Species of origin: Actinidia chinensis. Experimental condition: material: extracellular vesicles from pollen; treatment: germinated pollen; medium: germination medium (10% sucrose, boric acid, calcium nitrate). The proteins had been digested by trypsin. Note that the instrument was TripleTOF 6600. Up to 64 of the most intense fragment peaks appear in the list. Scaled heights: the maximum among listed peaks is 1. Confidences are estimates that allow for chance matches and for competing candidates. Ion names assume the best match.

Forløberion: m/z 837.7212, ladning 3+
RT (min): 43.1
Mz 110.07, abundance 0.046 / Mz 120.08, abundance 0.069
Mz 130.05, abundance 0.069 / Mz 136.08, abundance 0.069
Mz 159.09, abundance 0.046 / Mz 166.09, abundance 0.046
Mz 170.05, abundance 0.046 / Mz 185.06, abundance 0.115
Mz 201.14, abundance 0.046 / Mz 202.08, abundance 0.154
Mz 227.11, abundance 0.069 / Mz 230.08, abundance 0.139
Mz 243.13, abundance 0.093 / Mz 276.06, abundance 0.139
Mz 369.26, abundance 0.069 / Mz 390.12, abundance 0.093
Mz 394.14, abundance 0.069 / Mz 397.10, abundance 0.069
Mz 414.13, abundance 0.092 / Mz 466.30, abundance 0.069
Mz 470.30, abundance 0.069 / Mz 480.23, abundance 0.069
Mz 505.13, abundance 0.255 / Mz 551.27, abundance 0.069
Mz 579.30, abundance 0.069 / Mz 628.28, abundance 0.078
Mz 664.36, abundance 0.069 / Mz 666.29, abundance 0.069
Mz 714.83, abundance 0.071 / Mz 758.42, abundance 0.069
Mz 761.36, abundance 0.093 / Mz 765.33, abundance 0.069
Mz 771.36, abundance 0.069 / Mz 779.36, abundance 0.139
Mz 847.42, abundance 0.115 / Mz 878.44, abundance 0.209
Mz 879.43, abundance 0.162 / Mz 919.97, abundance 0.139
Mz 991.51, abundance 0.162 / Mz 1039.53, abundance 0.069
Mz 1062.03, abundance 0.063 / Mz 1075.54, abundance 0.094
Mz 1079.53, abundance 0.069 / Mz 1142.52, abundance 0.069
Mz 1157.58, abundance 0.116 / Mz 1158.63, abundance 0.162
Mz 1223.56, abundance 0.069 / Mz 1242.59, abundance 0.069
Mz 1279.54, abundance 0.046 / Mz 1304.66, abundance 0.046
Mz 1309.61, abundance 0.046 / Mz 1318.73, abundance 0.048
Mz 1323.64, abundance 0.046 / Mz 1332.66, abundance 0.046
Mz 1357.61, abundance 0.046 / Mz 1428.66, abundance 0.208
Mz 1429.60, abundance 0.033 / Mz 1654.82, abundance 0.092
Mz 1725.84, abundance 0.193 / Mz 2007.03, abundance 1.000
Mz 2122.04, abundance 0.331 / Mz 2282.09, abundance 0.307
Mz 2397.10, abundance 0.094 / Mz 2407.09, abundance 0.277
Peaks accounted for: 480.23: y(4); 1079.53: y(9); 1242.59: y(10); 1357.61: y(11); 1428.66: y(12); 714.83: y(12)(2+); 771.36: y(13)(2+); 1654.82: y(14); 1725.84: y(15); 919.97: y(16)(2+); 2007.03: y(18); 2122.04: y(19); 2282.09: y(20); 2397.10: y(21); 230.08: b(2); 505.13: b(4); 202.08: a(2); 276.06: int DC(cam); 466.30: int PALAL; 136.08: imm Y
Ranking:
* NDC(cam)DPALALLADYINKEDSSMR (0.99)
Elemental formula: C104H167N29O39S2; Monoisotopic mass: 2510.1417 Da; Error: +0.0 ppm; Matched intensity: 49%; Cleavages seen: 13 of 21; Protein match: 26S proteasome non-ATPase regulatory subunit 2 homolog (CEY00_Acc18950, A0A2R6QC35); Taxon: Actinidia chinensis; Order not fixed by the main ion series: P5-A6, I14-D18, S19-R22